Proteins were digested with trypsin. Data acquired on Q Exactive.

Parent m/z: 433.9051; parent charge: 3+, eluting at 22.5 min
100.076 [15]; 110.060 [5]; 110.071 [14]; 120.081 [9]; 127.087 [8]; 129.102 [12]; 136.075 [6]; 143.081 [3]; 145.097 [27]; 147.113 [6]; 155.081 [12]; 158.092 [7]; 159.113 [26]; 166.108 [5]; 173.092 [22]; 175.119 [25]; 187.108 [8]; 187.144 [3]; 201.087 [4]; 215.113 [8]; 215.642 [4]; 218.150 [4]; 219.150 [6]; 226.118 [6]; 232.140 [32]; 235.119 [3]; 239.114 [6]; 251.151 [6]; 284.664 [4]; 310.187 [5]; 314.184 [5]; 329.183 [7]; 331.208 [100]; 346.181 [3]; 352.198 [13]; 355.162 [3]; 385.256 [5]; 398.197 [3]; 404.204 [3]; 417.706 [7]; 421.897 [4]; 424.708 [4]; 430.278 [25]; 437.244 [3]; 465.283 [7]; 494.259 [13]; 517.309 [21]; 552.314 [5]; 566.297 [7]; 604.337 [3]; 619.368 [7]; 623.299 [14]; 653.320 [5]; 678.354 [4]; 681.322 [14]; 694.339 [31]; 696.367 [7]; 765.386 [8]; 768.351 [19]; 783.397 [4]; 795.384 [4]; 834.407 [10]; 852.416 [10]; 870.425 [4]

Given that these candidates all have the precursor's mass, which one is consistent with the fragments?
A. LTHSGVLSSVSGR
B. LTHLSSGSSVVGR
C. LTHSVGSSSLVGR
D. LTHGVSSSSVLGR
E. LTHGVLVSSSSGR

Final answer: B, LTHLSSGSSVVGR. Matched b and y ions per candidate: 3 for A, 14 for B, 5 for C, 3 for D and 3 for E.

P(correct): 99%
Peaks accounted for: y1 (175.12); y2 (232.14); y3 (331.21); y3++ (166.11); y4 (430.28); y4++ (215.64); y5 (517.31); y6 (604.34); b3 (352.20); b4 (465.28); b5 (552.31); b7 (696.37); b8 (783.40); b9 (870.43); y1-NH3 (158.09); y2-NH3 (215.11); y3-NH3 (314.18); b7-H2O (678.35); b8-H2O (765.39); b9-H2O (852.42); a2 (187.14); internal SV-CO (159.11); internal SV (187.11); internal TH (239.11); internal HL (251.15); imm(H) (110.07)